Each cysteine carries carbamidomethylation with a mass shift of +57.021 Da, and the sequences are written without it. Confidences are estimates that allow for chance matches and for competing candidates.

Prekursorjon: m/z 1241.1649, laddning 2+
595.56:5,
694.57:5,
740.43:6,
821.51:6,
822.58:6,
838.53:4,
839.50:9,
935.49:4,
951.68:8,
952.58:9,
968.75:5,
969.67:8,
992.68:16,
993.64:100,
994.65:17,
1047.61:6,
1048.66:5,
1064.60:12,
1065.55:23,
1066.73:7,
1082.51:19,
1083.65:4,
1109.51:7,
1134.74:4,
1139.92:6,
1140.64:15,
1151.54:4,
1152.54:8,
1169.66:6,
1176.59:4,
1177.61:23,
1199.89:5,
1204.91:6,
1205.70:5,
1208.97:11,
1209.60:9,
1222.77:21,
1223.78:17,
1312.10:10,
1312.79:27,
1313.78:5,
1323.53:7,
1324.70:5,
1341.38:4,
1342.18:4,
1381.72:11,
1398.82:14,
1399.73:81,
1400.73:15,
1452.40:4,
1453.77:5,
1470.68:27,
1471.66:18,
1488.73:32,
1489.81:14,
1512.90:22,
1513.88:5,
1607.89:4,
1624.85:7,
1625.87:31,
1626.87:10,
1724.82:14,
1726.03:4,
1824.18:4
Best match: LNSNTQVVLLSATM(+15.99)PSDVLEVTK(+6.02) [99%]
Monoisotopic mass: 2480.3139 Da; Error: +0.5 ppm; Intensity explained: 76%; Bond coverage: 10 of 22; Protein match: Eukaryotic initiation factor 4A-I (Eif4a1, P60843); Organism: Mus musculus; Precursor neutral mass: 2480.315 Da; Residues the ladder does not order: L1-Q6, A12-T13, P15-D17, L19-K23
Interpreted peaks: 595.56 [y5+] | 694.57 [y6+] | 740.43 [b7-NH3+] | 838.53 [b8-H2O+] | 839.50 [b8-NH3+] | 951.68 [b9-H2O+] | 952.58 [b9-NH3+] | 969.67 [b9+] | 993.64 [y9+] | 994.65 [y9+ iso1] | 1064.60 [b10-H2O+] | 1065.55 [b10-NH3+] | 1066.73 [b10-NH3+ iso1] | 1082.51 [b10+] | 1083.65 [b10+ iso1] | 1140.64 [y10+] | 1151.54 [b11-H2O+] | 1152.54 [b11-NH3+] | 1169.66 [b11+] | 1222.77 [b12-H2O+] | 1223.78 [b12-H2O+ iso1] | 1312.79 [y12+] | 1381.72 [y13-H2O+] | 1399.73 [y13+] | 1400.73 [y13+ iso1] | 1470.68 [b14-H2O+] | 1471.66 [b14-H2O+ iso1] | 1488.73 [b14+] | 1489.81 [b14+ iso1] | 1512.90 [y14+] | 1513.88 [y14+ iso1] | 1607.89 [y15-H2O+] | 1625.87 [y15+] | 1626.87 [y15+ iso1] | 1724.82 [y16+] | 1824.18 [y17+]

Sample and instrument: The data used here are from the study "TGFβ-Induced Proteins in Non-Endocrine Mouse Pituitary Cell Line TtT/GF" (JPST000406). Species: Mus musculus. Sample details: strain: TtT/GF; material: cultured cells; silac mix: vehicle (light) and TGFβ (heavy); fraction: fraction 4. Digest: trypsin. Source instrument: LTQ Orbitrap. Low-resolution MS/MS; allow 0.5 m/z on fragment masses.